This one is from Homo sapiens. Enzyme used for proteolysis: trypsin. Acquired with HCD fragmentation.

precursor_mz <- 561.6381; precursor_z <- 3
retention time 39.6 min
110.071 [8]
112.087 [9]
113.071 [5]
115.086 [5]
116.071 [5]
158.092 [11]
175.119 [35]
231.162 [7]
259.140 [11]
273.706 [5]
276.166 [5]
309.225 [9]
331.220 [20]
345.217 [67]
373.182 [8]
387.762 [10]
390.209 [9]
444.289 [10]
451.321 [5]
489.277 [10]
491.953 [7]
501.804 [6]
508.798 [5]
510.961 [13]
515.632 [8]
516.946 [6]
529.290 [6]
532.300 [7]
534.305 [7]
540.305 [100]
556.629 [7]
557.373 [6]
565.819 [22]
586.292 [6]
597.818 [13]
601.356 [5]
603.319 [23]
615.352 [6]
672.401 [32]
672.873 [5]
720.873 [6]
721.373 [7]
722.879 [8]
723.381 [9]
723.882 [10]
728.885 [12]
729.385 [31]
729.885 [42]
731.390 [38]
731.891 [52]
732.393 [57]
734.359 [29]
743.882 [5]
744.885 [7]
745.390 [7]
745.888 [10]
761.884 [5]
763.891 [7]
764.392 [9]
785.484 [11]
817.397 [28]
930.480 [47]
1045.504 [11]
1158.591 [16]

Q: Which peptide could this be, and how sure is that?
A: (+304.21)-RLDLM(+15.99)MNVNTR (98%)

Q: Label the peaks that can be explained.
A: 112.087: imm. R-NH3, 158.092: y1-NH3, 175.119: y1, 231.162: b1++, 259.140: y2-NH3, 276.166: y2, 345.217: b3++, 373.182: y3-NH3, 390.209: y3, 489.277: y4, 540.305: prec-CH4SO+++, 557.373: b2-NH3, 586.292: y5-NH3, 597.818: b7++, 603.319: y5, 672.401: b3-NH3, 734.359: y6, 745.888: b10-H2O++, 785.484: b4-NH3, 817.397: y7-CH4SO, 930.480: y8-CH4SO, 1045.504: y9-CH4SO, 1158.591: y10-CH4SO

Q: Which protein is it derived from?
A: Hydroxysteroid dehydrogenase-like protein 2 (HSDL2, Q6YN16), residues 117 to 127.

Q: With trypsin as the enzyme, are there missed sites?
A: Cleavage did not occur after R1; the total is 1.